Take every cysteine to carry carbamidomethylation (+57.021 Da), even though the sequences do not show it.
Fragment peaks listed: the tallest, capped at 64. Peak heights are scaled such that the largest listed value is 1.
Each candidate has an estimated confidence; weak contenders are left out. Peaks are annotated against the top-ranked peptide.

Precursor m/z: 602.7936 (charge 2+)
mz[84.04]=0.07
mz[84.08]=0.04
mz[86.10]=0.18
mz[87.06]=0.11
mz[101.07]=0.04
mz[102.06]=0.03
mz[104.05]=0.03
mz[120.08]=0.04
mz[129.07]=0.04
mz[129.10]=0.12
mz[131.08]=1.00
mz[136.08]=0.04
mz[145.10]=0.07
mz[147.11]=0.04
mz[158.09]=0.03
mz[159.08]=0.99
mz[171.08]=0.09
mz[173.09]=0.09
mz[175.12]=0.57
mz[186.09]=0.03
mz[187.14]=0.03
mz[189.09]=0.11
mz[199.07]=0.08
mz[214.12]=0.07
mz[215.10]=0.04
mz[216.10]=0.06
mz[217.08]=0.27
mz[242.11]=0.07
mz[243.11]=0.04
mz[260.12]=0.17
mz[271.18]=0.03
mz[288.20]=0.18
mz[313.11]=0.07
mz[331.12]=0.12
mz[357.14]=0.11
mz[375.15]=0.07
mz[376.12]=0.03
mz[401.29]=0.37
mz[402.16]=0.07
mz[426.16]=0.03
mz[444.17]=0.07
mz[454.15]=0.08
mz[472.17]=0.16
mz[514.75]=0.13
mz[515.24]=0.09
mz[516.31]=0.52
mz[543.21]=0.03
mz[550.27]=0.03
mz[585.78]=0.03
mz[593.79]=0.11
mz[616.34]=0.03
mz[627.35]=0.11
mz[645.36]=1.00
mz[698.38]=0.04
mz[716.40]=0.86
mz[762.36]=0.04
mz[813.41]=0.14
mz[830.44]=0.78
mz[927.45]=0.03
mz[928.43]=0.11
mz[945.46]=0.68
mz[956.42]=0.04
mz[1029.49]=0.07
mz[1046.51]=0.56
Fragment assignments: 175.12 = y1+, 288.20 = y2+, 401.29 = y3+, 516.31 = y4+, 645.36 = y5+, 716.40 = y6+, 830.44 = y7+, 945.46 = y8+, 1046.51 = y9+, 159.08 = b2+, 260.12 = b3+, 375.15 = b4+, 158.09 = y1-NH3+, 271.18 = y2-NH3+, 627.35 = y5-H2O+, 698.38 = y6-H2O+, 813.41 = y7-NH3+, 927.45 = y8-H2O+, 928.43 = y8-NH3+, 1029.49 = y9-NH3+, 514.75 = y9-H2O++, 515.24 = y9-NH3++, 550.27 = y10-H2O++, 242.11 = b3-H2O+, 357.14 = b4-H2O+, 472.17 = b5-NH3+, 543.21 = b6-NH3+, 131.08 = a2+, 593.79 = prec-H2O++, 145.10 = internal AT-CO, 173.09 = internal AT, 186.09 = internal NA, 189.09 = internal TD-CO, 199.07 = internal TD-H2O, 217.08 = internal TD, 313.11 = internal TDN-H2O, 331.12 = internal TDN, 402.16 = internal ATDN, 84.04 = immonium E-H2O, 86.10 = immonium L/I, 87.06 = immonium N, 102.06 = immonium E
Possible sequences:
* SATDNAEDLIR: 99%
PTMs: none
Elemental formula: C48H81N15O21
Calculated mass: 1203.5731 Da
Matched intensity: 91%
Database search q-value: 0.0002
Source protein: ATP synthase gamma chain (atpG, Q0RDB3)
Location: 232-242
Protein's organism: Frankia alni
Neutral mass: 1203.573 Da

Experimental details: The analysed material came from Frankia alni. Sample details: strain: ACN14a. The digest was prepared with trypsin. Spectrometer: Q Exactive HF.